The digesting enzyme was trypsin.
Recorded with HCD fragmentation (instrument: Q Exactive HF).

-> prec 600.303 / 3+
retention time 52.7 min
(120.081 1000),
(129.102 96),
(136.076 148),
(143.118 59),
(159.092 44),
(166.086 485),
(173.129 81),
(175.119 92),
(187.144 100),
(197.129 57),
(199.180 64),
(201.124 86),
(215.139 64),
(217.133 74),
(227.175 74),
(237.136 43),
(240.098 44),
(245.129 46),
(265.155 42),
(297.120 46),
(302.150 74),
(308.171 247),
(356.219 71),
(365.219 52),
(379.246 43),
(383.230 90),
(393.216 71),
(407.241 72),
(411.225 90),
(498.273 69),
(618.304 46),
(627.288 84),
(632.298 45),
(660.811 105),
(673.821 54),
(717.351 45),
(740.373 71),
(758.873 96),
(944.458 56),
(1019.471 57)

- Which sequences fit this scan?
  LGHVDQMTHPFGLTVF, probability 0.99

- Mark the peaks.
  * 166.086 = y1
* 265.155 = y2
* 308.171 = b3
* 407.241 = b4
* 1019.471 = b9
* 632.298 = b11++
* 660.811 = b12++
* 717.351 = b13++
* 758.873 = b14-H2O++
* 143.118 = a2
* 379.246 = a4
* 173.129 = internal TV-CO
* 187.144 = internal LT-CO
* 197.129 = internal LT-H2O
* 201.124 = internal TV
* 215.139 = internal LT
* 217.133 = internal PF-CO
* 237.136 = internal HV
* 245.129 = internal PF
* 302.150 = internal PFG
* 120.081 = imm(F)

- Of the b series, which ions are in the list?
  b3, b4, b9, b11, b12 and b13.

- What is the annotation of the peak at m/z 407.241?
  mz=407.241; ion=b4; description=the first 4 residues (LGHV), charge 1+

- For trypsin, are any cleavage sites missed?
  None were missed.

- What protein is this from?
  Low-density lipoprotein receptor-related protein 2 (Lrp2, A2ARV4), residues 906 to 921.